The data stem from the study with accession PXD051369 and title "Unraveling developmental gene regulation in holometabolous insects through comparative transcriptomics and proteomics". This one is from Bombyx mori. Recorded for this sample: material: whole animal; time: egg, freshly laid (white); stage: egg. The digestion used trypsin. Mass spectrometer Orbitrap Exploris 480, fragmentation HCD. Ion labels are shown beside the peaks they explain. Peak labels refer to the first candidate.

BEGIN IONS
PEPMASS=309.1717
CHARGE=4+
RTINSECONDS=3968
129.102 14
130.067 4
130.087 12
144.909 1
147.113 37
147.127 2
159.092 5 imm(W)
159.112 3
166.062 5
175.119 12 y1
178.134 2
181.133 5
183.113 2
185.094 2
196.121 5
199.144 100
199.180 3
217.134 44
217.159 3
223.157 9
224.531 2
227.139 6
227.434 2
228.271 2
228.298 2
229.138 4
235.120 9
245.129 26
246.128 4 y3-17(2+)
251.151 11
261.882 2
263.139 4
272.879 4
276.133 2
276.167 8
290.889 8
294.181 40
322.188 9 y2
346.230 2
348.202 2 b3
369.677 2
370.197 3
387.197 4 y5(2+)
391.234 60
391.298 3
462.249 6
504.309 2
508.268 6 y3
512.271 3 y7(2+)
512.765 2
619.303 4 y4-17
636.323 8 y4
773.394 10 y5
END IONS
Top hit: LPHLHQWFR
Assignment confidence: 90%
Calculated monoisotopic mass: 1232.6567 Da
Error: +0.8 ppm
Neutral mass: 1232.658 Da
Order not fixed by the main ion series: L1-P2